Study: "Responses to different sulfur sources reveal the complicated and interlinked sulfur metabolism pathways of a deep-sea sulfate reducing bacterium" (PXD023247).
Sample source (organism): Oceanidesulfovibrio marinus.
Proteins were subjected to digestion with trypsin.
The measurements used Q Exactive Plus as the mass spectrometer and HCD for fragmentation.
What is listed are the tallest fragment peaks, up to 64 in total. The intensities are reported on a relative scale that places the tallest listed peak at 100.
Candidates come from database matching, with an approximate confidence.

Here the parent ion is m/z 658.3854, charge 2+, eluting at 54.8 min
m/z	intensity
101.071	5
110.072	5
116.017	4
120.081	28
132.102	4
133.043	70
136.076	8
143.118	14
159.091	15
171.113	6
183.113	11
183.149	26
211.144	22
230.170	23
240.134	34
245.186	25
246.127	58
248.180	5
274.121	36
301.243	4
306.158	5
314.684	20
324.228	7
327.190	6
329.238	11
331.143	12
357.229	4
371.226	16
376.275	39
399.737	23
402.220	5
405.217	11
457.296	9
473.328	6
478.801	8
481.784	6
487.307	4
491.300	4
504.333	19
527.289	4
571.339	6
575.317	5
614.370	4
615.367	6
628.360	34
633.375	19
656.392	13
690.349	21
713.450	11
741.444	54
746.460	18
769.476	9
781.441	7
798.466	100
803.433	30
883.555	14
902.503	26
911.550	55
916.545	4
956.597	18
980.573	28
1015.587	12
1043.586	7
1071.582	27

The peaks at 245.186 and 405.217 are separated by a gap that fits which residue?
The gap amounts to 160.031; the matching residue is cysteine (C) with carbamidomethylation at residue mass 160.031.

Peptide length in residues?
The peptide is 10 residues long.

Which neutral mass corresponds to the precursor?
Mass (neutral) 1314.756 Da, computed as (m/z − 1.00728) × 2.

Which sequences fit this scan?
(+229.16)-VQNGLGIC(+57.02)IL [99%]

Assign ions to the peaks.
798.466 [b6], 133.043 [C(cam) immonium], 911.550 [b7], 741.444 [b5], 628.360 [b4], 1071.582 [b8], 245.186 [y2], 230.170 [whole tag], 883.555 [a7], 331.143 [int. GIC(+57.02)], 713.450 [a5], 405.217 [y3], 329.238 [b1], 457.296 [b2], 1043.586 [a8], 781.441 [b6-NH3], 571.339 [b3], 101.071 [Q immonium], 575.317 [y5], 301.243 [a1], 132.102 [y1]

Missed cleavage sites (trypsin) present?
No, none.

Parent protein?
Small ribosomal subunit protein uS8 (rpsH, A0A6P1ZCN8), residues 92 to 101.